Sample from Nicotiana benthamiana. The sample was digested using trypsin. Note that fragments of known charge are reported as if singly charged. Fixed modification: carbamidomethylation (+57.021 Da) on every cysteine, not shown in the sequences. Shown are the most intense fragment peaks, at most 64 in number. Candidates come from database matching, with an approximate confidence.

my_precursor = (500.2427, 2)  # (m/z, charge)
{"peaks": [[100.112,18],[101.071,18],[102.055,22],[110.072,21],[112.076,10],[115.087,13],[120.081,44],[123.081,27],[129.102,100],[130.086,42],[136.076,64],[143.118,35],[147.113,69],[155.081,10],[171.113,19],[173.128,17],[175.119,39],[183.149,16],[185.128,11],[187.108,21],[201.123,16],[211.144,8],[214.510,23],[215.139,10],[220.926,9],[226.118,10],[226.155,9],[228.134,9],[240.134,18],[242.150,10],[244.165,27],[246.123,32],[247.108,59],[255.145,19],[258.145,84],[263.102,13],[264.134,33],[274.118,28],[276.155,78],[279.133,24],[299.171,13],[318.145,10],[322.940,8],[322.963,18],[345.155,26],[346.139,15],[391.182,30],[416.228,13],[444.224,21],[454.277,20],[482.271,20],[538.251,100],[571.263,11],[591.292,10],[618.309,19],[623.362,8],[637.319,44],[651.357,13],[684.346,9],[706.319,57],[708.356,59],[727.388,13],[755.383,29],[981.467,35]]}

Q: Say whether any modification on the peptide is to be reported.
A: No modification to report.

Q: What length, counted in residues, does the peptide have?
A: A total of 8 residues.

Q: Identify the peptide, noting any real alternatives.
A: QYAVFDEK, probability 0.99

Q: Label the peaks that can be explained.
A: a1 (101.07) | imm. E (102.06) | imm. F (120.08) | y1-H2O (129.10) | y1-NH3 (130.09) | imm. Y (136.08) | int. AV-CO (143.12) | y1 (147.11) | int. AV (171.11) | y2-H2O (258.15) | int. FD (263.10) | a2 (264.13) | b2-H2O (274.12) | y2 (276.16) | b3-H2O (345.16) | b3-NH3 (346.14) | y3 (391.18) | b4-H2O (444.22) | y4 (538.25) | b5-H2O (591.29) | y5 (637.32) | b6-H2O (706.32) | y6 (708.36)